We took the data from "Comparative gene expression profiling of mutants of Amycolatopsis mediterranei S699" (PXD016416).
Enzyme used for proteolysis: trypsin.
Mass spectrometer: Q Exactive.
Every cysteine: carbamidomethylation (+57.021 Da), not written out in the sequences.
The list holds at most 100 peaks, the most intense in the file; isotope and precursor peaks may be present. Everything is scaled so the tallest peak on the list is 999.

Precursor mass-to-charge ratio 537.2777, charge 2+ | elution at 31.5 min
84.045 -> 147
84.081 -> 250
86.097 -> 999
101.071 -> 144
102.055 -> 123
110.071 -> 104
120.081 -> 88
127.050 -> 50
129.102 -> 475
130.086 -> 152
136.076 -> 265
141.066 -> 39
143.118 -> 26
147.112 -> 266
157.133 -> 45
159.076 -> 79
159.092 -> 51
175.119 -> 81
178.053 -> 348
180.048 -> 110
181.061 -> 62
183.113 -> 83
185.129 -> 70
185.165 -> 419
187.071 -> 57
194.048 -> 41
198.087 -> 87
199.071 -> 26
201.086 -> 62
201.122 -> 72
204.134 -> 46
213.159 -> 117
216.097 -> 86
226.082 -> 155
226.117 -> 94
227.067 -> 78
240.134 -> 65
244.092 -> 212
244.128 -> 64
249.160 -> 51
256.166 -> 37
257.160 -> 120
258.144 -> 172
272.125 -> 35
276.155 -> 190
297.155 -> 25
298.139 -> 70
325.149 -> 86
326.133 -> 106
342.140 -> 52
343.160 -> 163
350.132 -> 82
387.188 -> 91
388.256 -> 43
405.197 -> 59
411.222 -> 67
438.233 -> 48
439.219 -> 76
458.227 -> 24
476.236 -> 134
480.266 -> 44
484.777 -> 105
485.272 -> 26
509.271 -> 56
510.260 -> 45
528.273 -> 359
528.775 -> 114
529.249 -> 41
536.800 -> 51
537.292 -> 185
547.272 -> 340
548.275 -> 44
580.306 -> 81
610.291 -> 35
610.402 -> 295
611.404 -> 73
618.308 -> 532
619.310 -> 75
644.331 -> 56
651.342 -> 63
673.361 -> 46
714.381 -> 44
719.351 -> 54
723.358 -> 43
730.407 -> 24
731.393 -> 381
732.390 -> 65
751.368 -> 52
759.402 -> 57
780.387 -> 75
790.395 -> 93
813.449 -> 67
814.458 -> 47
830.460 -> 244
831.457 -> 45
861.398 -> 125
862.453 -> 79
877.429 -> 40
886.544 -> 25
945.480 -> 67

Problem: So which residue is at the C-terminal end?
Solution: Lysine (K).

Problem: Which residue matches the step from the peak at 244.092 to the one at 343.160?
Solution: The distance between the peaks is 99.068, which fits the residue mass of valine (V), 99.068.

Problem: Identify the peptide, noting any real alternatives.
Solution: QDVLAAAEEK, 99%

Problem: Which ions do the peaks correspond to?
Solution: {"84.045": "imm E-H2O", "84.081": "imm K-NH3", "86.097": "imm L/I", "101.071": "a_1", "102.055": "imm E", "129.102": "y_1-H2O", "130.086": "y_1-NH3", "147.112": "y_1", "157.133": "internal LA-CO", "185.129": "internal LA", "185.165": "internal VL-CO", "201.086": "internal AE", "213.159": "internal VL", "216.097": "a_2", "226.082": "b_2-H2O", "227.067": "b_2-NH3", "244.092": "b_2", "256.166": "internal LAA", "258.144": "y_2-H2O", "272.125": "internal AAE", "276.155": "y_2", "325.149": "b_3-H2O", "326.133": "b_3-NH3", "343.160": "b_3", "387.188": "y_3-H2O", "405.197": "y_3", "438.233": "b_4-H2O", "439.219": "b_4-NH3", "458.227": "y_4-H2O", "476.236": "y_4", "509.271": "b_5-H2O", "510.260": "b_5-NH3", "528.273": "precursor-H2O(2+)", "528.775": "precursor-H2O(2+) isotope", "547.272": "y_5", "548.275": "y_5 isotope", "580.306": "b_6-H2O", "618.308": "y_6", "619.310": "y_6 isotope", "651.342": "b_7-H2O", "731.393": "y_7", "732.390": "y_7 isotope", "780.387": "b_8-H2O", "830.460": "y_8", "831.457": "y_8 isotope", "945.480": "y_9"}

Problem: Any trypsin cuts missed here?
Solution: Count: 0.

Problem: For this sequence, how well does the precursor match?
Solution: The expected m/z is 537.2773, making the error +0.7 ppm.